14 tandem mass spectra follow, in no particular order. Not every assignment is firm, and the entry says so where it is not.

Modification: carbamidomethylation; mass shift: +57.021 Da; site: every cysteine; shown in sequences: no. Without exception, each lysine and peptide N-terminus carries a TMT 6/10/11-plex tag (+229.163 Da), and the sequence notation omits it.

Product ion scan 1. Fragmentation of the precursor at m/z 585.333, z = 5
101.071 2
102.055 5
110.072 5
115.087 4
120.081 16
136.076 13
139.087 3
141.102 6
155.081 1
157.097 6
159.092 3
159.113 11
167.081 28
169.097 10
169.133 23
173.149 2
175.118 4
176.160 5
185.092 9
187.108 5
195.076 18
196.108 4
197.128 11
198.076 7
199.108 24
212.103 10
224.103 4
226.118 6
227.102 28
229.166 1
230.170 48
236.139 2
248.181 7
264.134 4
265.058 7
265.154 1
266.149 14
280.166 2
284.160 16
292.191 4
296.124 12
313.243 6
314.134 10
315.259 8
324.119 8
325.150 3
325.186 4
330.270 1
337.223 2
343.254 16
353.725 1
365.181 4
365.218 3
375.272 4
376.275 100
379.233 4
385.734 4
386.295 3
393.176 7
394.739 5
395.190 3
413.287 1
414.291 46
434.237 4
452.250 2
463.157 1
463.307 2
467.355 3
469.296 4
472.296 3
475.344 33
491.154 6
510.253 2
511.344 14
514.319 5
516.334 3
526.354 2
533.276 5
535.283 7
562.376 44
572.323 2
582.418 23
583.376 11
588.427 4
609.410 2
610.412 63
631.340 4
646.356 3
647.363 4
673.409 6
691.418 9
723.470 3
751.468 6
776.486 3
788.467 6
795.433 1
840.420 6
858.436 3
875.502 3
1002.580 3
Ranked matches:
* LAPVPS(+79.97)PEPQKPAPVSPESVK at M+1 [85%]
* LAPVPSPEPQKPAPVS(+79.97)PESVK at M+1 [10%]
These differ only in where the modification sits.
Chemical formula: C122[13C]12H221N27[15N]3O39P
Theoretical neutral mass: 2920.6283 Da
Ion assignments (first sequence): 101.071: imm Q; 102.055: imm E; 230.170: tag ion; 266.149: internal PAP; 284.160: internal PVS; 296.124: internal SPE-H2O; 314.134: internal SPE; 315.259: a1; 343.254: b1; 365.218: internal APVP; 376.275: y1; 385.734: y5-H2O 2+; 386.295: a2; 394.739: y5 2+; 414.291: b2; 452.250: internal PAPVS; 475.344: y2; 491.154: internal PS(+79.97)PE; 510.253: internal PVSPE; 511.344: b3; 526.354: internal KPA; 562.376: y3; 582.418: a4; 583.376: internal PQK; 610.412: b4; 673.409: y4-H2O; 691.418: y4; 751.468: internal PQKPA; 776.486: b6-H3PO4; 788.467: y5; 875.502: y6; 1002.580: b8-H3PO4

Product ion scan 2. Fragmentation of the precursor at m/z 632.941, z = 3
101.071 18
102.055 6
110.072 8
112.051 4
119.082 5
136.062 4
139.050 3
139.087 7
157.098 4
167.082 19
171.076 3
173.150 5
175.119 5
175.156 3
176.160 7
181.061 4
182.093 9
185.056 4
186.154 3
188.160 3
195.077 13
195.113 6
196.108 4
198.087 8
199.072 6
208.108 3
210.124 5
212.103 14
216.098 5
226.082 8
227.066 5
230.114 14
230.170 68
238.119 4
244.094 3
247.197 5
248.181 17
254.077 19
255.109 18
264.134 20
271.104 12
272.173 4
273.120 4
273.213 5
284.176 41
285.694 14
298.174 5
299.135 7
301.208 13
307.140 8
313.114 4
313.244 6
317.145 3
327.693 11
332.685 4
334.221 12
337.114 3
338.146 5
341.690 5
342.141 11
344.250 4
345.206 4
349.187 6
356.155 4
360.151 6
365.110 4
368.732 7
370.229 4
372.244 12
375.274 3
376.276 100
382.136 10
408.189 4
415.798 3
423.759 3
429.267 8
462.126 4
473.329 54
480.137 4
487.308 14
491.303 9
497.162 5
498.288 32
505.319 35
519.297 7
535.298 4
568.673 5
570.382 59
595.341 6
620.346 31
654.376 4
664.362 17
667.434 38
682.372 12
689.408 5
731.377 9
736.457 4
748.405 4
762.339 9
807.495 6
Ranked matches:
* AAGS(+79.97)PSSS(+79.97)DQDEK [50%]
* AAGS(+79.97)PSS(+79.97)SDQDEK [40%]
* AAGS(+79.97)PS(+79.97)SSDQDEK [5%]
These differ only in where the modification sits.
Ion assignments (first sequence): 101.071: imm Q; 102.055: imm E; 230.170: tag ion; 273.213: a1; 301.208: b1; 344.250: a2; 372.244: b2; 376.276: y1; 429.267: b3; 487.308: y2-H2O; 498.288: b4-H3PO4; 505.319: y2; 595.341: b5-H3PO4; 620.346: y3; 682.372: b6-H3PO4; 731.377: y4-NH3; 748.405: y4; 762.339: b6-H2O

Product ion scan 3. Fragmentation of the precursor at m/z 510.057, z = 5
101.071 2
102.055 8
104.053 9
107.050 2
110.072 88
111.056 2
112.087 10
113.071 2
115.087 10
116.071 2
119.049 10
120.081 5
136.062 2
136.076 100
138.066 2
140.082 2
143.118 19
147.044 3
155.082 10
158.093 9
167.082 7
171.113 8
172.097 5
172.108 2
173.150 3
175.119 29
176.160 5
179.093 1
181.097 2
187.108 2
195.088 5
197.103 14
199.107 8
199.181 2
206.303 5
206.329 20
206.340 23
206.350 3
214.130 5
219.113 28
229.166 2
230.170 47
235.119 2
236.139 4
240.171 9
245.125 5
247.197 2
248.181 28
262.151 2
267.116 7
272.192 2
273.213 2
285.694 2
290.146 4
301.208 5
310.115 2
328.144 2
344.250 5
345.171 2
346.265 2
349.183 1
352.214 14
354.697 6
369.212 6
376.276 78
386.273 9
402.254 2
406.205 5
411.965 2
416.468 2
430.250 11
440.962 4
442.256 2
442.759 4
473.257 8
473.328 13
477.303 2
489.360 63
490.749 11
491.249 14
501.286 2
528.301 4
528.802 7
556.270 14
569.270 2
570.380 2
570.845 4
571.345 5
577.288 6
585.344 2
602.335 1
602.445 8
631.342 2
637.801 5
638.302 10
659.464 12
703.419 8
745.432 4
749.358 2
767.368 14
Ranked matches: no reliable match

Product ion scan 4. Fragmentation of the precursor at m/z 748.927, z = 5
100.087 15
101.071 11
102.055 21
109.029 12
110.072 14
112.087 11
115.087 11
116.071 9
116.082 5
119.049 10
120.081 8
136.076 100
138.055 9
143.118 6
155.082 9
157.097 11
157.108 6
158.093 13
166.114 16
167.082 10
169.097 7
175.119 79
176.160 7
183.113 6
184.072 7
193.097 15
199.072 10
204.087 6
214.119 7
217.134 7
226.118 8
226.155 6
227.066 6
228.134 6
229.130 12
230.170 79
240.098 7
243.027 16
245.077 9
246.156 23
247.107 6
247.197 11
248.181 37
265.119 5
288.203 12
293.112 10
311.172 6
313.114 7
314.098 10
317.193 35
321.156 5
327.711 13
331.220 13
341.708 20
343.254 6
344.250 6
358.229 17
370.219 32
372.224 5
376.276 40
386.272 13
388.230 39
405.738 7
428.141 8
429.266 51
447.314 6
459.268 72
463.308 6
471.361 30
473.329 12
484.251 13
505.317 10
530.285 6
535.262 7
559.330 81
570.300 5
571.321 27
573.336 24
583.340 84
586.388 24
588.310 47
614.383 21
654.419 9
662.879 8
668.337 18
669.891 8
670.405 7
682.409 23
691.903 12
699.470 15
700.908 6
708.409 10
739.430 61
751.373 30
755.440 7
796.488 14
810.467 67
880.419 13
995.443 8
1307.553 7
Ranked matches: unknown

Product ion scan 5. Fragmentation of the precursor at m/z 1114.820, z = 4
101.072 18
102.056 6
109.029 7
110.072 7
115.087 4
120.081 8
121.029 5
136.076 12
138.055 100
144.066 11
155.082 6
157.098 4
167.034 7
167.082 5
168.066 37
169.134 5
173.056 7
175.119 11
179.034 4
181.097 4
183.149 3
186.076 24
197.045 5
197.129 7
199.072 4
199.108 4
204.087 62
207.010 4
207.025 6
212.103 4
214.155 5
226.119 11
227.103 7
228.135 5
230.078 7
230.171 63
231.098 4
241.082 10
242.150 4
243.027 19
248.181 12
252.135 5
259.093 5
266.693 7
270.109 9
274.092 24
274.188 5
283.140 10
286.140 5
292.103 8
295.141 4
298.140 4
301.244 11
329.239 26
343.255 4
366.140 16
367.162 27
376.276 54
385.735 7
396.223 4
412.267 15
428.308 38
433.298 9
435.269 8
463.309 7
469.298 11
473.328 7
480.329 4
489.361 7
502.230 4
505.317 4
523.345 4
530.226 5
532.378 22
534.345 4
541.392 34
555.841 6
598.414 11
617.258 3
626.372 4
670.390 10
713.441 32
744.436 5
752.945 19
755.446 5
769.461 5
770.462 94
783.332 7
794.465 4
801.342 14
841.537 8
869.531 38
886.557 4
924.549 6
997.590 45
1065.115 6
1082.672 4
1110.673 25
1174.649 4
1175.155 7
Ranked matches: not identified

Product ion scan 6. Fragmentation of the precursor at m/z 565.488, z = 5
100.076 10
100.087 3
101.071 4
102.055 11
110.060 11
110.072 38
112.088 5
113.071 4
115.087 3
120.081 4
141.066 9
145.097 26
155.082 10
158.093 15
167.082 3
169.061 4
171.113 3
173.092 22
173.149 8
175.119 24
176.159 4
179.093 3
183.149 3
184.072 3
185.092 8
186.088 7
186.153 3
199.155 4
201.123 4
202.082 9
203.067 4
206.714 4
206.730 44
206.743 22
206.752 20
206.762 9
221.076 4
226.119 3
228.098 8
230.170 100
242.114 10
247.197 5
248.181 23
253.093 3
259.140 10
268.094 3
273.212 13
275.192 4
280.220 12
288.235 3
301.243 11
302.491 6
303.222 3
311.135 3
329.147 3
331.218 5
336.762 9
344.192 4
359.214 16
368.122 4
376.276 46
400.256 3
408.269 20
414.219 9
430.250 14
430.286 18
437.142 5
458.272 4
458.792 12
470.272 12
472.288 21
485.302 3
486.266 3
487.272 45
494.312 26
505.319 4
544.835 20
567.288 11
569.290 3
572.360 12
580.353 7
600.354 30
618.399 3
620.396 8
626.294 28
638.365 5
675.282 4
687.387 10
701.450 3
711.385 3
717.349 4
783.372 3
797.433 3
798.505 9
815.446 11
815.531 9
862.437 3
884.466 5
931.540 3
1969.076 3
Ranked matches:
* EAGLSQS(+79.97)HDDLSNATATPSVRK at M+1 [98%]
Chemical formula: C109[13C]8H195N32[15N]2O44P
Theoretical neutral mass: 2821.4013 Da
Ion assignments: 101.071: imm Q; 102.055: imm E; 110.072: imm H; 112.088: imm R-NH3; 230.170: tag ion; 331.218: a1; 359.214: b1; 368.122: internal HDD; 376.276: y1; 408.269: y5 2+; 430.250: b2; 458.792: y6 2+; 485.302: y7-H2O 2+; 487.272: b3; 494.312: y7 2+; 544.835: y8 2+; 572.360: a4; 580.353: y9 2+; 600.354: b4; 626.294: b10-H3PO4 2+; 675.282: b10 2+; 687.387: b5; 701.450: y4-NH3; 783.372: b13-H3PO4 2+; 797.433: b6-H2O; 798.505: y5-NH3; 815.446: b6; 815.531: y5; 884.466: b7-H3PO4

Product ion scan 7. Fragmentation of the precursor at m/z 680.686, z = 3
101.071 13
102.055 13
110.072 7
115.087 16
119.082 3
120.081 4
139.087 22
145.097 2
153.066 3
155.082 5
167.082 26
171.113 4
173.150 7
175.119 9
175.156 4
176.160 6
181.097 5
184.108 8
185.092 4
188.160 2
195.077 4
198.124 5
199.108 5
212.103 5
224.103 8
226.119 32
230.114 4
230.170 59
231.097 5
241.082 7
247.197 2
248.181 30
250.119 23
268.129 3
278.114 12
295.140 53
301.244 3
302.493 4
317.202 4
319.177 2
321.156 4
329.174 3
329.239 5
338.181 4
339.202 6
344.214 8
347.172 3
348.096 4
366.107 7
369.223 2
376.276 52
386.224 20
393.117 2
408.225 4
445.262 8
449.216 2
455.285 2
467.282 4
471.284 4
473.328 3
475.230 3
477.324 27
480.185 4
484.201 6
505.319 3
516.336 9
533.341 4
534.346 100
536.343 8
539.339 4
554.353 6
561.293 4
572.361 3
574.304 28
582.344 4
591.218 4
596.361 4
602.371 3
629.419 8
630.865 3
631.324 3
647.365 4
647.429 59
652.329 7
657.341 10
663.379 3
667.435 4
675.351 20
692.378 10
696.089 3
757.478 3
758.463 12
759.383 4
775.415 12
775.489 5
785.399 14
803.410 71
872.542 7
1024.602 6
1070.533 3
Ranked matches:
* NTETQPTS(+79.97)PQLGTK [90%]
* NTETQPT(+79.97)SPQLGTK [5%]
These differ only in where the modification sits.
Chemical formula: C78[13C]8H145N20[15N]2O32P
Theoretical neutral mass: 2039.0342 Da
Ion assignments (first sequence): 101.071: imm Q; 102.055: imm E; 171.113: internal LG; 181.097: internal PT-H2O; 198.124: internal QP-CO; 199.108: internal PT; 212.103: internal TQ-H2O; 226.119: internal QP; 230.114: internal TQ; 230.170: tag ion; 231.097: internal TE; 339.202: internal PQL; 344.214: b1; 348.096: internal PTS(+79.97)-H2O; 366.107: internal PTS(+79.97); 376.276: y1; 393.117: internal S(+79.97)PQ; 445.262: b2; 471.284: y7-H3PO4 2+; 477.324: y2; 516.336: y3-H2O; 534.346: y3; 574.304: b3; 591.218: internal PTS(+79.97)PQ; 629.419: y4-H2O; 647.365: a4; 647.429: y4; 657.341: b4-H2O; 675.351: b4; 757.478: y5-H2O; 758.463: y5-NH3; 775.415: a5; 775.489: y5; 785.399: b5-H2O; 803.410: b5; 872.542: y6; 1070.533: b8-H3PO4

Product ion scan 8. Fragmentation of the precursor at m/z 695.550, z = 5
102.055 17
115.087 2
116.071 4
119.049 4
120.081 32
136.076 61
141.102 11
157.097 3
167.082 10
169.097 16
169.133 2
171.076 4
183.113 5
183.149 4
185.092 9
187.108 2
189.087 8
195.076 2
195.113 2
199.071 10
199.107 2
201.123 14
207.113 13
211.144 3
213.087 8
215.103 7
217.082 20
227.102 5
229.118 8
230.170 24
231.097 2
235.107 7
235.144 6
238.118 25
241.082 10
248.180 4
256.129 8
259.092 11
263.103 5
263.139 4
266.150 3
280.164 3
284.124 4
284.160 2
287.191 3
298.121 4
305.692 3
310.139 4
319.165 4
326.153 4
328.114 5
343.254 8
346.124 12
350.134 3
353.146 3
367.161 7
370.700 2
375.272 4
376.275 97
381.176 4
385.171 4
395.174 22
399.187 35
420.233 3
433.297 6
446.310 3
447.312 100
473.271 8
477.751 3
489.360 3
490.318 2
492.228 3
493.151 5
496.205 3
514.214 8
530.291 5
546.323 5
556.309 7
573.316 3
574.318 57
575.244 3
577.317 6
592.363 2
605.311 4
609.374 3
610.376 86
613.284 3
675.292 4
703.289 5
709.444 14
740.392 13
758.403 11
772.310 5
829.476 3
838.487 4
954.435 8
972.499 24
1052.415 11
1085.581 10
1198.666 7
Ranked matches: no peptide assigned

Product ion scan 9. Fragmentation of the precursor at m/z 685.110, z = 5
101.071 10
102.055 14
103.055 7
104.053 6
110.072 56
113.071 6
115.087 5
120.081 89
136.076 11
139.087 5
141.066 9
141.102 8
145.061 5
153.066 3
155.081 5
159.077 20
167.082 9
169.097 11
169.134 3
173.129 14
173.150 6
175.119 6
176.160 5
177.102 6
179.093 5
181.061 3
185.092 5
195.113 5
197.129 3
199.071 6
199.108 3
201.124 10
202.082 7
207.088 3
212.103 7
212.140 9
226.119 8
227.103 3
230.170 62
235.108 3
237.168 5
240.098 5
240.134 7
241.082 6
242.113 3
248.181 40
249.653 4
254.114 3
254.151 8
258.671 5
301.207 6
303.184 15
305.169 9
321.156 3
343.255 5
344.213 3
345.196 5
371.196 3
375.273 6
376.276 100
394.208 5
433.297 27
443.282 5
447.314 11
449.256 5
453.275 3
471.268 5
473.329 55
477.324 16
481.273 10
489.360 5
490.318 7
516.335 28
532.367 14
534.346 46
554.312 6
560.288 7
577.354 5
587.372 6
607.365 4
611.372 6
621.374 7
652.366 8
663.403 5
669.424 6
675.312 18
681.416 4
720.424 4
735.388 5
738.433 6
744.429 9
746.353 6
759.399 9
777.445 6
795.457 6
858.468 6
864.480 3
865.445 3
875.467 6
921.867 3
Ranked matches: unassigned

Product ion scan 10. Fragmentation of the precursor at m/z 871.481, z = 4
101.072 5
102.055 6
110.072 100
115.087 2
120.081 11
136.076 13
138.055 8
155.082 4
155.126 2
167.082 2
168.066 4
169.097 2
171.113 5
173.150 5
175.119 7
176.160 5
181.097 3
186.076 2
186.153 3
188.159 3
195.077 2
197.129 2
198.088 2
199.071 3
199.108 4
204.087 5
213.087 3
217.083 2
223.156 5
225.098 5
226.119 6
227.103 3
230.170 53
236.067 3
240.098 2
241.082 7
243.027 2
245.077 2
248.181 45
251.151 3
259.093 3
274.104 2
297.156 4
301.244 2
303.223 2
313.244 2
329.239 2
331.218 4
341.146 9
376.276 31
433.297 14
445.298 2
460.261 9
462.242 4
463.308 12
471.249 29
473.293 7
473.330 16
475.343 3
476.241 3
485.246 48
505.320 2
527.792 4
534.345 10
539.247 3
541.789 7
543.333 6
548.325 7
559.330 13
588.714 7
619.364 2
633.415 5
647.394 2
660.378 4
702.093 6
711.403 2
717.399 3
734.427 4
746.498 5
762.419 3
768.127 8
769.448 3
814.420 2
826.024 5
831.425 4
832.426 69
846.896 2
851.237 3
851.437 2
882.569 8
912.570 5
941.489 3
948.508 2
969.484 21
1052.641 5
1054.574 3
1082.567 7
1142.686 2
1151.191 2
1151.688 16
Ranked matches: not identified

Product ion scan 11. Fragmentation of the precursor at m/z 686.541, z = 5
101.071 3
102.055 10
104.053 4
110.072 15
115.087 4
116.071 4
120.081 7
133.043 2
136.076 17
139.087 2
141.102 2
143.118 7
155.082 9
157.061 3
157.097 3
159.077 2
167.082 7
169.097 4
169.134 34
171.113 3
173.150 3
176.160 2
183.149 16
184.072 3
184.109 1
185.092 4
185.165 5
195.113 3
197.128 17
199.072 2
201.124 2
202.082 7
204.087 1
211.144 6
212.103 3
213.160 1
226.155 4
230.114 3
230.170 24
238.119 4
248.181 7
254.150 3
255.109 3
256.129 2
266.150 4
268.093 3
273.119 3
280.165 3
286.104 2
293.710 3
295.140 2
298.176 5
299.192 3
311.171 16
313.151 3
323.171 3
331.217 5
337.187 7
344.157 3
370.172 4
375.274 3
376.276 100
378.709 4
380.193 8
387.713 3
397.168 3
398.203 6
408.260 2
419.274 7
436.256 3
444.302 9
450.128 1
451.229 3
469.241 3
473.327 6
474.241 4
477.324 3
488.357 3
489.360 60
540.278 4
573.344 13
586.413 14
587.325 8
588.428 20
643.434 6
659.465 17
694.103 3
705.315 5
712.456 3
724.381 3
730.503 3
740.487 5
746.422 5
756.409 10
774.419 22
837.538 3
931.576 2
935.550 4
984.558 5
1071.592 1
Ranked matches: no peptide assigned

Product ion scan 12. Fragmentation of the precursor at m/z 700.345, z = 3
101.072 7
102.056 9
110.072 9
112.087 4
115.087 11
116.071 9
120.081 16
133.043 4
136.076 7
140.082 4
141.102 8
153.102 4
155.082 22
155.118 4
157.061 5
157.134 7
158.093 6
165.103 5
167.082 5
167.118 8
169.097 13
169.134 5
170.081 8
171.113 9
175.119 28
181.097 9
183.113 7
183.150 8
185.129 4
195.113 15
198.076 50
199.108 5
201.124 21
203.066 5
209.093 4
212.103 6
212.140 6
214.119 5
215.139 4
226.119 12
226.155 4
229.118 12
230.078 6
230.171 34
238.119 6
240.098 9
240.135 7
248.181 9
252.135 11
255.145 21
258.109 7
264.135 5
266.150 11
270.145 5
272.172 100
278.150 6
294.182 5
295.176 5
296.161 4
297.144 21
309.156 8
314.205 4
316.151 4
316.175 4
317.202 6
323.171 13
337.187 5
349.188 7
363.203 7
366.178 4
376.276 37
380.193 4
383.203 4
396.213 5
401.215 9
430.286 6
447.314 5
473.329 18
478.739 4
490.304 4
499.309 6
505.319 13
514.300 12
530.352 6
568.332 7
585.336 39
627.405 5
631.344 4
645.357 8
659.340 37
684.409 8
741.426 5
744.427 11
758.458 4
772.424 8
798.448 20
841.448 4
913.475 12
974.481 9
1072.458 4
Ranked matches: not identified

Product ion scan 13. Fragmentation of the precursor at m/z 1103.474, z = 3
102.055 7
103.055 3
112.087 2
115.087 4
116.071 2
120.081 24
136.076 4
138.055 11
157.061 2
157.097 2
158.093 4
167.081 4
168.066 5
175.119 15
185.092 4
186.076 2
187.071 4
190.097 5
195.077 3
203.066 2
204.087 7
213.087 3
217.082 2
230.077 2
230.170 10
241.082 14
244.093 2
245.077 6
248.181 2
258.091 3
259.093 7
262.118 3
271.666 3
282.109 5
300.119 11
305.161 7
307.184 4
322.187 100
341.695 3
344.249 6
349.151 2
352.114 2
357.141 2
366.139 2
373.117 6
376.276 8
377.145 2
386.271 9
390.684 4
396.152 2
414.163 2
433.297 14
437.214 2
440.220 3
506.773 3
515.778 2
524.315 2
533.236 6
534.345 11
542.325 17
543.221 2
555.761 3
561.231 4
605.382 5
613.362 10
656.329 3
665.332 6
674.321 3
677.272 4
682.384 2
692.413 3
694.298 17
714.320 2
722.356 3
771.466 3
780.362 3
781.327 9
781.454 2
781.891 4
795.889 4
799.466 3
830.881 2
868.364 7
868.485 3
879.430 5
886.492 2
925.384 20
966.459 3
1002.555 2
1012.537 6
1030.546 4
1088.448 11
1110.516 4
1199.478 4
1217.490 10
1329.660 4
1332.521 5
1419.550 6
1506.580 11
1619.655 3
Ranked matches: no reliable match

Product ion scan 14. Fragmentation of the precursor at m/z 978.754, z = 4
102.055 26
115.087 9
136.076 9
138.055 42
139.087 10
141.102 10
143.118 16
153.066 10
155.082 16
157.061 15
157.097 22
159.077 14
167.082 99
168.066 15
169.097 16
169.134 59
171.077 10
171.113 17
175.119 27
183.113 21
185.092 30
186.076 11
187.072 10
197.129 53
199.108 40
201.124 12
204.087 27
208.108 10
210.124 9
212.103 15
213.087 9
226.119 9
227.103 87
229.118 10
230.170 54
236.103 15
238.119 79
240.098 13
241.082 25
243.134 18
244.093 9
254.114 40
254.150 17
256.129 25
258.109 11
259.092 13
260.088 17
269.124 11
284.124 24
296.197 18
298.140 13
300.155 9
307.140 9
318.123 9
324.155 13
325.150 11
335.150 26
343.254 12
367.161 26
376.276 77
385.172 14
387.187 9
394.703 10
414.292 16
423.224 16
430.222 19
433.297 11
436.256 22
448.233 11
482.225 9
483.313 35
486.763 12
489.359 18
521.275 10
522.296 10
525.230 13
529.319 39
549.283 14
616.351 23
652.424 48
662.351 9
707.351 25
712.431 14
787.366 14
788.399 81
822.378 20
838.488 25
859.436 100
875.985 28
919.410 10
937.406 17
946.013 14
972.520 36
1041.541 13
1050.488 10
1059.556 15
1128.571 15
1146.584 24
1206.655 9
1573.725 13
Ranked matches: not identified

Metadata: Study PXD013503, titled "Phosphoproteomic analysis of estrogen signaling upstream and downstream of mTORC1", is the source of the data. Sample organism: Homo sapiens. Spectrometer: Q Exactive.